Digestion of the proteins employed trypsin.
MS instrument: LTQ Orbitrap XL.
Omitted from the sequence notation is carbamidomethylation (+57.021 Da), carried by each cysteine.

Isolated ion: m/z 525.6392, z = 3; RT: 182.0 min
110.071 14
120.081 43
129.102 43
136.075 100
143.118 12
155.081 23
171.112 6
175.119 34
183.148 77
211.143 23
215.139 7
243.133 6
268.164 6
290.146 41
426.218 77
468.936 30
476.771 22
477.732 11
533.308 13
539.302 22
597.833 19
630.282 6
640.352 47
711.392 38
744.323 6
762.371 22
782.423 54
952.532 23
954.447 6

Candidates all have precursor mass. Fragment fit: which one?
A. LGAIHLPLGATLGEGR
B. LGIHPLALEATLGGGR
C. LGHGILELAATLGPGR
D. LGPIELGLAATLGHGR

D = LGPIELGLAATLGHGR.

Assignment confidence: confident
Fragment annotation: [(175.119, "y1"), (426.218, "y4"), (539.302, "y5"), (640.352, "y6"), (711.392, "y7"), (782.423, "y8"), (952.532, "y10"), (476.771, "y10 2+"), (533.308, "y11 2+"), (597.833, "y12 2+"), (468.936, "y14 3+"), (171.112, "b2"), (268.164, "b3"), (143.118, "a2"), (155.081, "internal GP"), (183.148, "internal PI-CO"), (211.143, "internal PI"), (215.139, "internal TL"), (243.133, "internal IE"), (110.071, "H immonium")]